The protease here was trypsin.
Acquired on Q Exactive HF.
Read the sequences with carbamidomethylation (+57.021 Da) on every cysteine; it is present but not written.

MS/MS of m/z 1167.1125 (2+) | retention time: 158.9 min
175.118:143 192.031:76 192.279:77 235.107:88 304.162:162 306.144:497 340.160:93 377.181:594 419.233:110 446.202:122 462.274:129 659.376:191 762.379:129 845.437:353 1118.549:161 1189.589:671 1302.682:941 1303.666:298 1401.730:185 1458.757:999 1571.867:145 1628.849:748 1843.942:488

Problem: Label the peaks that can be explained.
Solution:
175.118 → y1
304.162 → y2
659.376 → y5
845.437 → y7
1118.549 → y9
1189.589 → y10
1302.682 → y11
1401.730 → y12
1458.757 → y13
1571.867 → y14
1628.849 → y15
1843.942 → y17
306.144 → b3
377.181 → b4
762.379 → b8
235.107 → internal AY

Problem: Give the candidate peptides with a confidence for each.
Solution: AAYALSQGLGVIACIGELLEER [firm, 99%]

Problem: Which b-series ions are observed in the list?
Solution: b3, b4 and b8.

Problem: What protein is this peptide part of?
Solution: Triosephosphate isomerase, chloroplastic (LOC100799358, C6T7V6), residues 167 to 188; it is shared, with other genes numbering 2.

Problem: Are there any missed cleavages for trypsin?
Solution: It has none.